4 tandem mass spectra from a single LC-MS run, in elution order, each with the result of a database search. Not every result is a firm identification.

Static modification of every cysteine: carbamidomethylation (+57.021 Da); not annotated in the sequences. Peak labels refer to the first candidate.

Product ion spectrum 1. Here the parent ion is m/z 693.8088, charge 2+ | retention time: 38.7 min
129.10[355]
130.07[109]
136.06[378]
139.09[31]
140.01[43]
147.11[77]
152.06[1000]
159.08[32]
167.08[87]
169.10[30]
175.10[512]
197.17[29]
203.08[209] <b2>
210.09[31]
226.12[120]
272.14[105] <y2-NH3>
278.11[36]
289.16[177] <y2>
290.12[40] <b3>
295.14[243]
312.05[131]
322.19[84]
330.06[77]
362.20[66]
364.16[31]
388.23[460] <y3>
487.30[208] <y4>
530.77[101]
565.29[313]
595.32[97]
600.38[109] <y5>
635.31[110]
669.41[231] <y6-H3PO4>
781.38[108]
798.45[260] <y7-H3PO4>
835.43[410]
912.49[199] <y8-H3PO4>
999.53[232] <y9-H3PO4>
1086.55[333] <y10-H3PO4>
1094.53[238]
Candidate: MASSNES[Phospho]LVVNR
Match confidence: secure
Mods: phosphorylation on S7 | Precursor mass error: +1.5 ppm | Share of listed intensity explained: 34% | Bonds covered: 6 of 11 | Organism: Homo sapiens | Stretches of unproven order: M1-A2, S4-S7, N11-R12

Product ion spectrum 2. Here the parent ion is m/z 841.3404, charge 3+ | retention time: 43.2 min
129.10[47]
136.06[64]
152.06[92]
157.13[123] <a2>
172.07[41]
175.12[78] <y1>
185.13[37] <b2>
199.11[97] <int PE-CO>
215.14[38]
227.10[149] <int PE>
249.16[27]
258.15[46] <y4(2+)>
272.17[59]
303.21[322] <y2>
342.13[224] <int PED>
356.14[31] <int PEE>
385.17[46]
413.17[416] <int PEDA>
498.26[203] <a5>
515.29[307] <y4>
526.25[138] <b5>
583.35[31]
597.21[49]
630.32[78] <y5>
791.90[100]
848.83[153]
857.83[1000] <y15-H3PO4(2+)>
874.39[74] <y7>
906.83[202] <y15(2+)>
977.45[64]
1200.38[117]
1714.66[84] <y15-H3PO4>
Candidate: AIPEDAIPEES[Phospho]GDEDEDDPDKR
Match confidence: probable
Mods: phosphorylation on S11 | Precursor mass error: -0.9 ppm | Share of listed intensity explained: 80% | Bonds covered: 8 of 21 | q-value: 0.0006 | Organism: Homo sapiens | Stretches of unproven order: A1-I2, P3-D5, A6-I7, P8-D15, E16-D17, P19-D20

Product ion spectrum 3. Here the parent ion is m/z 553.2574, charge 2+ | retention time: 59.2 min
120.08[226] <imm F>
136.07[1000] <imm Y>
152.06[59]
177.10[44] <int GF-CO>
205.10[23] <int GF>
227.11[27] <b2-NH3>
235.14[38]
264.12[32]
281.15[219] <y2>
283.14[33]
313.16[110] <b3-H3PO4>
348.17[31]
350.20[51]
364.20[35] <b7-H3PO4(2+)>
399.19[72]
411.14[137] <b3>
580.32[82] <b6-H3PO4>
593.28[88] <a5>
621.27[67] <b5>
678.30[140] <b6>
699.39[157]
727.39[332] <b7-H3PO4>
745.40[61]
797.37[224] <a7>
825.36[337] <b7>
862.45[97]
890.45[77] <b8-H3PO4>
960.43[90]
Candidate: SRS[Phospho]PLGFYV
Match confidence: probable
Mods: phosphorylation on S3 | Precursor mass error: -0.2 ppm | Share of listed intensity explained: 81% | Bonds covered: 4 of 8 | Organism: Homo sapiens | Stretches of unproven order: S1-S3, P4-L5, Y8-V9

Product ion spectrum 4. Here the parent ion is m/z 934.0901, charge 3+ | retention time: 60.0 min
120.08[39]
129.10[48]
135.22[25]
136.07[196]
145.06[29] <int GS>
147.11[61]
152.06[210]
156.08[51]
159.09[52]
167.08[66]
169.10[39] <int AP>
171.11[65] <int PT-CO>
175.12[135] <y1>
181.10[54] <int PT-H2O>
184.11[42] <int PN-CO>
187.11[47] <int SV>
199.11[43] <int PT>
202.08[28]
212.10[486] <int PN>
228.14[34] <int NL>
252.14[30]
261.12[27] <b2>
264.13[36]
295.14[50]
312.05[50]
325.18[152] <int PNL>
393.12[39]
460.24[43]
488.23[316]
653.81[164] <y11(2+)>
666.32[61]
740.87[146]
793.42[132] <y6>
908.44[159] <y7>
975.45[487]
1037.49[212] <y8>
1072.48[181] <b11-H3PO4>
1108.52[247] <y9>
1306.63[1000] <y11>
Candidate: YPS[Phospho]PPM[Oxidation]GSVSAPNLPTAEDNLEYVR
Match confidence: uncertain
Lower-ranked matches: YPSPPM[Oxidation]GSVS[Phospho]APNLPTAEDNLEYVR - outside chance; YPSPPM[Oxidation]GS[Phospho]VSAPNLPTAEDNLEYVR - outside chance
Positional isomers that this scan does not fully resolve.
Organism: Homo sapiens

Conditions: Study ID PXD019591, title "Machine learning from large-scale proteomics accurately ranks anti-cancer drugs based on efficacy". Derived from Homo sapiens. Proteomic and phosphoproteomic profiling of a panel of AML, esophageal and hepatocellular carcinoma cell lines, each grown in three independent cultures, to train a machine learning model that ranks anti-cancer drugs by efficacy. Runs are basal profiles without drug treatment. The sample: material: cancer cell line. Proteins were proteolysed with trypsin. The instrument used was Q Exactive Plus.